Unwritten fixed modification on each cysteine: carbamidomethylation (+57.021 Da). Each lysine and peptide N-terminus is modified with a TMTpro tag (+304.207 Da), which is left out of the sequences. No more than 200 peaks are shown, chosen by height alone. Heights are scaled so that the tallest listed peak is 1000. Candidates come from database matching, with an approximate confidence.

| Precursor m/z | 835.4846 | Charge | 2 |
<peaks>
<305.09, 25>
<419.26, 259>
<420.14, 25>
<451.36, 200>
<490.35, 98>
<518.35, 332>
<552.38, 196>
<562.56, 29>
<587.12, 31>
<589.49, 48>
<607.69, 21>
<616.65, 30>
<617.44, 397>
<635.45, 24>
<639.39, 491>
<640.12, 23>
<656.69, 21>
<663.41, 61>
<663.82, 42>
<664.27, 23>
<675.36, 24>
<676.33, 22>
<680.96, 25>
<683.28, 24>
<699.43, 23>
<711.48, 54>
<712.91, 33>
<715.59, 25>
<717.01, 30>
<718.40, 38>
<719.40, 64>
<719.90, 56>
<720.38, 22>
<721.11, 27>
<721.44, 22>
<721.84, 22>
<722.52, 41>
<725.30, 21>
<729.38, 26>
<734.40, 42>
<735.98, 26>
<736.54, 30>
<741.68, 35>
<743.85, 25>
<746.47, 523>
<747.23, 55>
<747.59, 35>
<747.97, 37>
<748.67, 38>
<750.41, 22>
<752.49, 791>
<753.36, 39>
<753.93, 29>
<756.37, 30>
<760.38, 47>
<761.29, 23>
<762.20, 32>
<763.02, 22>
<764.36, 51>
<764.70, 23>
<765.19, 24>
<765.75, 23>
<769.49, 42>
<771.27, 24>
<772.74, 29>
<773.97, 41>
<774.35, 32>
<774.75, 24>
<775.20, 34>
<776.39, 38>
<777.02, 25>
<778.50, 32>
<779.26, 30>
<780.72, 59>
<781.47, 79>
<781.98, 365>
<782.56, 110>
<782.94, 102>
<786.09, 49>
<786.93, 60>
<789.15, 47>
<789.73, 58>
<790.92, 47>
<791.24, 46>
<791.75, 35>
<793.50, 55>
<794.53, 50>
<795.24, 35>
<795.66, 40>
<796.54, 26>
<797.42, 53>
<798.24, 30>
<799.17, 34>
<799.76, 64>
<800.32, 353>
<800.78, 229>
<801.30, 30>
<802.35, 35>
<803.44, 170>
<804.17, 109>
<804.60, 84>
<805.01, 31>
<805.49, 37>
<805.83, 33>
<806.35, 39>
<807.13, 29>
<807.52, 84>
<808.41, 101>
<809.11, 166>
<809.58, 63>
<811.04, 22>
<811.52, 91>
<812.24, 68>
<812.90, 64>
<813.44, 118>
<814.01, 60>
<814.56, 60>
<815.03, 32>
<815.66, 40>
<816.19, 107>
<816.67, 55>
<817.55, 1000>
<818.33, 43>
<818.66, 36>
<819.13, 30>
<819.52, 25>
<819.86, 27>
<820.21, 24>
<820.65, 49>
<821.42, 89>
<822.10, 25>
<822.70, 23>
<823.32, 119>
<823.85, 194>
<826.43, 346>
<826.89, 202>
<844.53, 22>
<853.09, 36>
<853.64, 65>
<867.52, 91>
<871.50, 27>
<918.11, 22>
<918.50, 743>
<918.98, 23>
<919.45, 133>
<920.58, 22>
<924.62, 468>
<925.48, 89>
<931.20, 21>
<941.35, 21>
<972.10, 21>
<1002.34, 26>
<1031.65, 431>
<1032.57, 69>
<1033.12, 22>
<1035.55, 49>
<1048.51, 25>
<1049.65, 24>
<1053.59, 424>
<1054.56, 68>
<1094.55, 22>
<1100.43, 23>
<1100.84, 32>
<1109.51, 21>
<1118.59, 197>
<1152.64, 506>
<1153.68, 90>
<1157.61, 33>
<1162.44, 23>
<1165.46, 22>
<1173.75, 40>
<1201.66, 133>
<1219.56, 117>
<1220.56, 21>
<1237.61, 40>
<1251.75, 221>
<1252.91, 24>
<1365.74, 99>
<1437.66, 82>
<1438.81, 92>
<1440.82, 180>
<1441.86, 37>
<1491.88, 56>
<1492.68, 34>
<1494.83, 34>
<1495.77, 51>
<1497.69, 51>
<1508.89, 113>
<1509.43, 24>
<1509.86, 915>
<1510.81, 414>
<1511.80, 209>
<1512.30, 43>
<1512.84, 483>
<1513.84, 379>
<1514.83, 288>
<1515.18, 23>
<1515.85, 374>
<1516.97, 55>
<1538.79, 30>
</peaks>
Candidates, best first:
1) NVVEGDISTK, 99%
Monoisotopic mass: 1668.9543 Da
Precursor error: +0.2 ppm
Share of listed intensity explained: 39%
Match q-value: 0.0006
Source protein: Large ribosomal subunit protein uL4 (rplD, A0A291QEB1)
Position in protein: 129-138
Organism: Streptomyces formicae
Peptide ends: one end was not made by the enzyme
Order not shown by the fragments: none
Fragment ions:
y4	752.49
b6	918.50
b4	746.47
y8	1152.64
y3	639.39
y6	924.62
b7	1031.65
y7	1053.59
b3	617.44
precursor-H2O 2+	826.43
b2	518.35
b1	419.26
y9	1251.75
y1	451.36
b8	1118.59
y2	552.38
b5	803.44
b9-H2O	1201.66
b9	1219.56
a2	490.35
y5	867.52
y8 isotope	1153.68
y6 isotope	925.48
b7 isotope	1032.57
y7 isotope	1054.56
y7-H2O	1035.55
a3	589.49
y4 isotope	753.36
b4-NH3	729.38
b1 isotope	420.14
y9 isotope	1252.91
b9 isotope	1220.56

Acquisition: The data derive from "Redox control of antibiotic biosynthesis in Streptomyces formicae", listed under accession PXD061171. The specimen is from Streptomyces formicae. Sample conditions: material: whole-cell biomass; medium: SFM agar; time: 5 days growth. Cleavage enzyme: trypsin. These are CID spectra acquired on Orbitrap Eclipse. Expect fragment mass errors of up to 0.5 m/z.